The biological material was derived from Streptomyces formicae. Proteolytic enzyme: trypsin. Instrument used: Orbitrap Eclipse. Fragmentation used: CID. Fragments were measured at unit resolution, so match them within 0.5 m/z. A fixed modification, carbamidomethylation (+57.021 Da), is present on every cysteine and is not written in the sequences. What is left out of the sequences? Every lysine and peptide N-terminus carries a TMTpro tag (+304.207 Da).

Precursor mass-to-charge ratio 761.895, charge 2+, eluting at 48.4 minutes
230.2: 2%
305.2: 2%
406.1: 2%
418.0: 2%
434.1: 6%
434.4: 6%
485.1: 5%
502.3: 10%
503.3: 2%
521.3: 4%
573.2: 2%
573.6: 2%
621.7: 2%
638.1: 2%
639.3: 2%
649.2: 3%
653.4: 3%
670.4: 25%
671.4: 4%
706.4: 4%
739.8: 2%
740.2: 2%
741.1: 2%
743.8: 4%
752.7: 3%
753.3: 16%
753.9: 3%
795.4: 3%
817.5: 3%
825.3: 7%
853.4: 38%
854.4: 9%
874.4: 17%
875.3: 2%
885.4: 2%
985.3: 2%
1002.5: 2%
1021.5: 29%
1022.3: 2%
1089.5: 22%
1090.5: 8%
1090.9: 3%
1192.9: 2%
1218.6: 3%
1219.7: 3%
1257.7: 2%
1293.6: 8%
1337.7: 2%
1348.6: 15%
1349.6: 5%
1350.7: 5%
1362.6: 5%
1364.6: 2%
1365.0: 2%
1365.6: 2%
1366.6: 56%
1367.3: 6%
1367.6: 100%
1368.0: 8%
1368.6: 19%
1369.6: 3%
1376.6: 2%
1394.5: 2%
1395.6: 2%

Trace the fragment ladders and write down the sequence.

For the precursor at m/z 761.895 in charge state 2+, the neutral mass is 1521.775 Da.

Take water plus a proton (19.018) as the start and read the y series from the C-terminus:
y? 502.3: +483.3 = a gap that this step does not resolve
y? 573.2: +70.9 = A
y? 670.4: +97.2 = P
y? 817.5: +147.1 = F
y? 874.4: +56.9 = G
y? 1002.5: +128.1 = Q
y? 1089.5: +87.0 = S
From the last y ion to the whole peptide (MH+): 433.3 = E with the terminal +304.21

b ladder from the N-terminus, baseline proton = 1.007:
b1 434.1: +433.1 = E with the terminal +304.21
b2 521.3: +87.2 = S
b3 649.2: +127.9 = Q
b4 706.4: +57.2 = G
b5 853.4: +147.0 = F
b7 1021.5: +168.1 = a gap (could be A + P, in either order)
b9 1219.7: +198.2 = a gap (could be P + T, or V + V, in either order)
b10 1348.6: +128.9 = E
From the final b ion to the full peptide (MH+, water subtracted): 156.2 = R

Reading, N- to C-terminus: ESQGFPA[198.2]ER (unresolved stretches are given as masses).

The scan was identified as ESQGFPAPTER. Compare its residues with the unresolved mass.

198.2 = PT (calculated 198.100)
Calculated mass 1521.775 Da; observed 1521.775 Da.

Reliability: 0.99
Marked peaks:
* 434.1 = b(1)
* 502.3 = y(4)
* 521.3 = b(2)
* 573.2 = y(5)
* 649.2 = b(3)
* 670.4 = y(6)
* 671.4 = y(6) isotope
* 706.4 = b(4)
* 817.5 = y(7)
* 853.4 = b(5)
* 854.4 = b(5) isotope
* 874.4 = y(8)
* 875.3 = y(8) isotope
* 1002.5 = y(9)
* 1021.5 = b(7)
* 1022.3 = b(7) isotope
* 1089.5 = y(10)
* 1090.5 = y(10) isotope
* 1219.7 = b(9)
* 1348.6 = b(10)
* 1349.6 = b(10) isotope